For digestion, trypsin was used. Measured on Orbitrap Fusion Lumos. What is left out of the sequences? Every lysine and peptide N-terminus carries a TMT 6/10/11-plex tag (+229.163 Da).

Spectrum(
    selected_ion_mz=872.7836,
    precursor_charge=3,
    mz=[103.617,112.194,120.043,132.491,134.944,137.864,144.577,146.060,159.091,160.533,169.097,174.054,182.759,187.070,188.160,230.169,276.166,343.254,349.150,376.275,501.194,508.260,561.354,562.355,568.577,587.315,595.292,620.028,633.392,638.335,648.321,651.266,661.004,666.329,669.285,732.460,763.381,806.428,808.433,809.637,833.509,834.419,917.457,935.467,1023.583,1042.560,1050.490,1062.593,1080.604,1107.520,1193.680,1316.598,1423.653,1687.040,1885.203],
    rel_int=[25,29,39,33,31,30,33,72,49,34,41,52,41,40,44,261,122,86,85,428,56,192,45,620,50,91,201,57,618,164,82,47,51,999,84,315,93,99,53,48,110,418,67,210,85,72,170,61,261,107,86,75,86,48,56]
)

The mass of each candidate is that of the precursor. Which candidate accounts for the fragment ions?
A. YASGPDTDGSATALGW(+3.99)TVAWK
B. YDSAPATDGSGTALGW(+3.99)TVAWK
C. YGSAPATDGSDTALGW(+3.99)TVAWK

Result: B, YDSAPATDGSGTALGW(+3.99)TVAWK. The matched b and y ions number 9 for A, 17 for B and 9 for C.

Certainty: 0.90
Ions assigned: y1 376.275; y2 562.355; y3 633.392; y4 732.460; y5 833.509; y6 1023.583; y7 1080.604; y8 1193.680; b2 508.260; b3 595.292; b4 666.329; b5 763.381; b6 834.419; b7 935.467; b8 1050.490; b9 1107.520; b13 1423.653; y7-18 1062.593; b4-18 648.321; b7-18 917.457; a4 638.335; a6 806.428; internal AP 169.097; internal GW(+3.99)T 349.150; immonium W 159.091; whole tag 230.169